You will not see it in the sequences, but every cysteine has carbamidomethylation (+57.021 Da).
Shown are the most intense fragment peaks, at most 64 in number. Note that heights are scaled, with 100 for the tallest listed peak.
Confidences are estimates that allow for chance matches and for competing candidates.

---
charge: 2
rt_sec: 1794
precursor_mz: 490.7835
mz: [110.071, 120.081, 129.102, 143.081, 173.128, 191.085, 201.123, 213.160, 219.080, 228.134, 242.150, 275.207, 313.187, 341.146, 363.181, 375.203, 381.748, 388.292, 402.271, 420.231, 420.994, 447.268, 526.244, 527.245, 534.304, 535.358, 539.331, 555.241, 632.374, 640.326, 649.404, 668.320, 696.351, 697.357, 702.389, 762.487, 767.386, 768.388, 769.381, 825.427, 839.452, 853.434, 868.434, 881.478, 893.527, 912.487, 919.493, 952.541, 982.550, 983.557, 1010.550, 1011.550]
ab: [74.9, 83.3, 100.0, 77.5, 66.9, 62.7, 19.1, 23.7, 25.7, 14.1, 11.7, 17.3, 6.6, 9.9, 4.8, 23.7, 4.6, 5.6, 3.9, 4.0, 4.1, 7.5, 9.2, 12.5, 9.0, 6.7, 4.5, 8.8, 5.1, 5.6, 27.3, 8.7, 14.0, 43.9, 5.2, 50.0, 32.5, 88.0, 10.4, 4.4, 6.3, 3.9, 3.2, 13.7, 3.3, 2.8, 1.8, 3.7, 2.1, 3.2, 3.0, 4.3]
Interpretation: SMLNFLKK
ID confidence: confident
Precursor error: -0.0 ppm
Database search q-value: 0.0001
Protein's organism: Homo sapiens
Annotation: 275.207 -> y2 +KK; 388.292 -> y3 +L; 535.358 -> y4 +F; 649.404 -> y5 +N; 762.487 -> y6 +L; 381.748 -> y6^2; 893.527 -> y7 +M; 447.268 -> y7^2; 219.080 -> b2 +SM; 129.102 -> y1-H2O; 632.374 -> y5-NH3; 191.085 -> a2; 375.203 -> int LNF; 120.081 -> F immonium

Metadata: Derived from Homo sapiens. TurboID streptavidin pull-down gel bands; reduction, alkylation, in-gel trypsin digestion. The digesting enzyme was trypsin. The experiment used HCD for fragmentation.